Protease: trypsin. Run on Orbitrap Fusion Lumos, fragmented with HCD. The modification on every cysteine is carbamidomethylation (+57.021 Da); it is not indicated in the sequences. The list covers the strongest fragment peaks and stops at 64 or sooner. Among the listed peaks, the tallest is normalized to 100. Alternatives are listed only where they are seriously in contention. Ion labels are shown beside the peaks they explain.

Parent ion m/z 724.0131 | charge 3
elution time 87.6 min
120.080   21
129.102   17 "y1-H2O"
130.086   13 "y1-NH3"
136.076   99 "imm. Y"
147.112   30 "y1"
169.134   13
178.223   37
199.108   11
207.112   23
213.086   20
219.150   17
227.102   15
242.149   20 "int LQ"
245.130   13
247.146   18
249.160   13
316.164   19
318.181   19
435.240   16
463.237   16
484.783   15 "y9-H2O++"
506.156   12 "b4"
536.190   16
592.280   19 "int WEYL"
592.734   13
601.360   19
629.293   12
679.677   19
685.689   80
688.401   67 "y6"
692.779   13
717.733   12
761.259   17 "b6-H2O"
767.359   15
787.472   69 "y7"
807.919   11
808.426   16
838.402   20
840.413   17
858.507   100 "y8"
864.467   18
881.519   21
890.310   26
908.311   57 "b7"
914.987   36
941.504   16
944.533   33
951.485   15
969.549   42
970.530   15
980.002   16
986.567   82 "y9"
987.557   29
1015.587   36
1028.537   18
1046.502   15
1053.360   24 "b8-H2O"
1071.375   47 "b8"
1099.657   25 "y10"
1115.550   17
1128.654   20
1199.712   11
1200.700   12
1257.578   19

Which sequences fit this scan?
CTDESWEYLQAVSNQLVK [confident]

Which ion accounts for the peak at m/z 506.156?
m/z 506.156 is due to b4, that is, the first 4 residues (CTDE), charge 1+.